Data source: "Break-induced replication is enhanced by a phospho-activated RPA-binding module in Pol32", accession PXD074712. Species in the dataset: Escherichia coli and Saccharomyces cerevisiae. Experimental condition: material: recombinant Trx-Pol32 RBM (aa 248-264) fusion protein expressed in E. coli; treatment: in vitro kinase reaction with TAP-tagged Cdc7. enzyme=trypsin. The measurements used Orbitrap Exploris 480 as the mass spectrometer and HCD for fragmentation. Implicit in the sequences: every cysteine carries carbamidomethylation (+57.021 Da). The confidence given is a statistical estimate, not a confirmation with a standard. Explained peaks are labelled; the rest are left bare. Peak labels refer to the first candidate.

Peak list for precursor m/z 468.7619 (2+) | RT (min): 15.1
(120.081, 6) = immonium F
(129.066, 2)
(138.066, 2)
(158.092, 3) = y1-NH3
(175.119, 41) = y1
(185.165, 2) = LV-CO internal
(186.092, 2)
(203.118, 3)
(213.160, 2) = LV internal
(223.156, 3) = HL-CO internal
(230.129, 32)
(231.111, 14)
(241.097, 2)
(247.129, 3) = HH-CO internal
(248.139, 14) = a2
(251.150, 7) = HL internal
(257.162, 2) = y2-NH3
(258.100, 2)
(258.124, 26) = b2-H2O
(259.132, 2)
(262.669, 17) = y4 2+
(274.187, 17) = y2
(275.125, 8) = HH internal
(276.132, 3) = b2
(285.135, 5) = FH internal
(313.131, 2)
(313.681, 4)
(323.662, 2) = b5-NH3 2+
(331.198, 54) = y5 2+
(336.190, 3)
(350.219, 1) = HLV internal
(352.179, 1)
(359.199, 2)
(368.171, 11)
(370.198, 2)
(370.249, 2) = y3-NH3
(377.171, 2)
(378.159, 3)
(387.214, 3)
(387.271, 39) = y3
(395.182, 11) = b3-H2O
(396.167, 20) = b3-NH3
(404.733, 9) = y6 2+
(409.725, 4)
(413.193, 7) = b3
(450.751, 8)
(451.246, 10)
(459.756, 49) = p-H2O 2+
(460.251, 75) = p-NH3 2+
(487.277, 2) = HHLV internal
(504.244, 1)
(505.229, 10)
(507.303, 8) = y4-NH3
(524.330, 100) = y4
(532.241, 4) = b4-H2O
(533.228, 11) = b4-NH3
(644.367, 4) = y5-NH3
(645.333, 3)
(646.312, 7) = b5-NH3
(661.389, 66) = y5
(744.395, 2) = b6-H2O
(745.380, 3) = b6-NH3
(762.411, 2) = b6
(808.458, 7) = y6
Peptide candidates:
1) QFHHLVR | 99%
PTMs: none | Theoretical neutral mass: 935.5090 Da | Error: +0.3 ppm | Share of listed intensity explained: 83% | Cleavages seen: 6 of 6 | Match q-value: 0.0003 | From protein: UDP-N-acetylmuramate--L-alanyl-gamma-D-glutamyl-meso-2,6-diaminoheptandioate ligase (mpl, P37773) | Species: Escherichia coli | Observed mass: 935.509 Da | Residues the ladder does not order: none